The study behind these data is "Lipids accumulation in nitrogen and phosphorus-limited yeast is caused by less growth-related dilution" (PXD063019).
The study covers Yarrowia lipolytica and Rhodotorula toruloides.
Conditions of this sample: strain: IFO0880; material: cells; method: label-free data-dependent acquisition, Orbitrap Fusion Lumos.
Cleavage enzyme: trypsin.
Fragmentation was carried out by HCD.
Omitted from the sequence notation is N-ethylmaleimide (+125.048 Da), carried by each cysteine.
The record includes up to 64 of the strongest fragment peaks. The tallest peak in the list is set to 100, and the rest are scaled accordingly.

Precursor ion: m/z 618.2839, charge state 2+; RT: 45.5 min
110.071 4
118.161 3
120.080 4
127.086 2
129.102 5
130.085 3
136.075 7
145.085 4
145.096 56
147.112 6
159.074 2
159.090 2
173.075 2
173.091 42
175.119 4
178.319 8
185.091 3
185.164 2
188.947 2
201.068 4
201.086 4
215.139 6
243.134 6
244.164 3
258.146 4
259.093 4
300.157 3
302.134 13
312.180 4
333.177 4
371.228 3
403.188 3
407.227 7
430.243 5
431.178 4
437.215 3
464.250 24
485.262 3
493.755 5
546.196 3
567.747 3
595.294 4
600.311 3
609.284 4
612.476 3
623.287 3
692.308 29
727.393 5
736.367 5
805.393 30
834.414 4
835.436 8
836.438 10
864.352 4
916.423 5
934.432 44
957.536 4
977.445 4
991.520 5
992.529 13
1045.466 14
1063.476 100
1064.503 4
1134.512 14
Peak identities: 147.11: y1, 407.23: y3, 464.25: y4, 692.31: y5, 805.39: y6, 934.43: y7, 1063.48: y8, 1134.51: y9, 173.09: b2, 302.13: b3, 431.18: b4, 129.10: y1-H2O, 130.09: y1-NH3, 916.42: y7-H2O, 1045.47: y8-H2O, 145.10: a2, 609.28: precursor-H2O(2+), 201.09: internal AE, 215.14: internal EL-CO, 243.13: internal EL, 259.09: internal EE, 136.08: imm Y
Rank 1: TAEELCGPYK - almost certain, 99%
Modified residues: only the fixed ones
Chemical formula: C54H82N12O19S
Theoretical neutral mass: 1234.5540 Da
Explained intensity: 71%
Backbone bonds with an ion: 8 of 9
Precursor neutral mass: 1234.553 Da